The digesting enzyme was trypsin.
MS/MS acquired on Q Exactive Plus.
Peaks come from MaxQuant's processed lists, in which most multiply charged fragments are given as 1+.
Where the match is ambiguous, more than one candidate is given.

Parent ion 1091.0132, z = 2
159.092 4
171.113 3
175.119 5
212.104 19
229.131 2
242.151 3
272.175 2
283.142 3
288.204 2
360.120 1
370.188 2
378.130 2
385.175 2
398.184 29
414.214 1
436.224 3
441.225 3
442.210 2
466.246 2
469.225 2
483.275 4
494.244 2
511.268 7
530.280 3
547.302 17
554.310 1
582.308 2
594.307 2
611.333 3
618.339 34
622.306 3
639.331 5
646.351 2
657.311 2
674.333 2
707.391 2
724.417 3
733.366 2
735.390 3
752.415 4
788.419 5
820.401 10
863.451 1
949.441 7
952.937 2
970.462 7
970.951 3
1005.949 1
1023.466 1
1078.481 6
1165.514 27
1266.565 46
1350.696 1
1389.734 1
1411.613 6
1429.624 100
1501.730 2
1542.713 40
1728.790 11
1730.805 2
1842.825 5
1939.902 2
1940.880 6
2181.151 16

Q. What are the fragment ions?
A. y1 +R at 175.12; y4 +PQF at 547.30; y5 +A at 618.34; y6 +D at 733.37; y7 +S at 820.40; y8 +E at 949.44; y9 +E at 1078.48; y10 +S at 1165.51; y11 +T at 1266.57; y12 +Y at 1429.62; y13 +I at 1542.71; y14 +W at 1728.79; y15 +N at 1842.83; y16 +P at 1939.90; y16²⁺ at 970.46; b2 +GI at 171.11; b3 +A at 242.15; b6 +PNW at 639.33; b7 +I at 752.42; y4-NH3 at 530.28; y12-H2O at 1411.61; b5-NH3 at 436.22; b6-NH3 at 622.31; b7-NH3 at 735.39; a6 at 611.33; a7 at 724.42; int(PN) at 212.10; int(APN) at 283.14; int(PNW) at 398.18; int(NWI) at 414.21; int(PNWI) at 511.27; int(PNWIY) at 674.33; immonium W at 159.09

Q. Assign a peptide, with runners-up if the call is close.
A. GIAPNWIYTSEESDAPQFR
Probability correct: 99%

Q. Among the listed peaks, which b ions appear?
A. b2, b3, b6 and b7.

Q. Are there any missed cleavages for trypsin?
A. Missed sites: 0.

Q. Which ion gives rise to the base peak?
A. The ion observed at m/z 1429.624 is y12. It represents the last 12 residues (YTSEESDAPQFR), charge 1+.